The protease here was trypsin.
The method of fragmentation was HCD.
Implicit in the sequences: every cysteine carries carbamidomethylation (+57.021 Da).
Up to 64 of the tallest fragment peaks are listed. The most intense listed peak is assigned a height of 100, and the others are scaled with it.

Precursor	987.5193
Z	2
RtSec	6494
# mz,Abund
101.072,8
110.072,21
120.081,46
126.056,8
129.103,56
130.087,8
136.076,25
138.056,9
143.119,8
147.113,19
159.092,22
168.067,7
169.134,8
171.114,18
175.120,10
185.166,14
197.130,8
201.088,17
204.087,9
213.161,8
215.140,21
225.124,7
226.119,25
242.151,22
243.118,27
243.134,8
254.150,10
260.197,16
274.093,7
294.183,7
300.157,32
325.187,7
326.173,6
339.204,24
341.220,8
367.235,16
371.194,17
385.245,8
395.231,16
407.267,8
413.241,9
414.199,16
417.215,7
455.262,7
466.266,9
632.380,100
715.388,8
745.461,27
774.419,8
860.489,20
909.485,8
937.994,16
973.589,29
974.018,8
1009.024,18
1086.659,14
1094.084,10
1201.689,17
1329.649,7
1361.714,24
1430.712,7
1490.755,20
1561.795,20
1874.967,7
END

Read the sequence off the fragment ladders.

The 2+ precursor at m/z 987.5193 corresponds to a neutral mass of 1973.024 Da.

y series | from C-terminus | start H2O + H+ (19.018):
y1 147.113: +128.095 = K
y2 294.183: +147.070 = F
y3 407.267: +113.084 = L/I
y5 632.380: +225.113 = a gap that may be P + Q (this step gives no order)
y6 745.461: +113.081 = L/I
y7 860.489: +115.028 = D
y8 973.589: +113.100 = L/I
y9 1086.659: +113.070 = L/I
y10 1201.689: +115.030 = D
y11 1361.714: +160.025 = C(+57.02)
y12 1490.755: +129.041 = E
y13 1561.795: +71.040 = A
Mass difference, last y ion to MH+: 412.24 = a stretch that the mass alone does not identify

b-ion series, N-terminus onward, starting at 1.007 (a proton):
b2 243.134: +242.127 = a gap that may be E + L/I, or K + N (this step gives no order)
b3 300.157: +57.023 = G
b4 413.241: +113.084 = L/I

So far the sequence reads [242.127 Da]GLAECDLLDL[225.113 Da]LFK, with masses in place of the unread parts. Leu and Ile weigh the same, so both are written L.

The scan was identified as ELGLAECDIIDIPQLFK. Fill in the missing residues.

EL accounts for the 242.127 gap (calc. 242.127).
PQ accounts for the 225.113 gap (calc. 225.111).
Calculated mass 1973.018 Da; observed 1973.024 Da.

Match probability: 0.99
Matched peaks: 632.380 = y5, 129.103 = y1-H2O, 120.081 = immonium F, 300.157 = b3, 973.589 = y8, 745.461 = y6, 226.119 = int. PQ, 339.204 = int. IPQ, 1361.714 = y11, 242.151 = int. QL, 215.140 = a2, 860.489 = y7, 1490.755 = y12, 1561.795 = y13, 147.113 = y1, 171.114 = int. LG, 371.194 = int. GLAE, 1201.689 = y10, 201.088 = int. AE, 395.231 = b4-H2O, 1086.659 = y9, 413.241 = b4, 466.266 = b5-H2O, 407.267 = y3, 143.119 = int. LG-CO, 385.245 = a4, 130.087 = y1-NH3, 101.072 = immonium Q, 243.134 = b2, 225.124 = b2-H2O, 294.183 = y2, 326.173 = int. DIP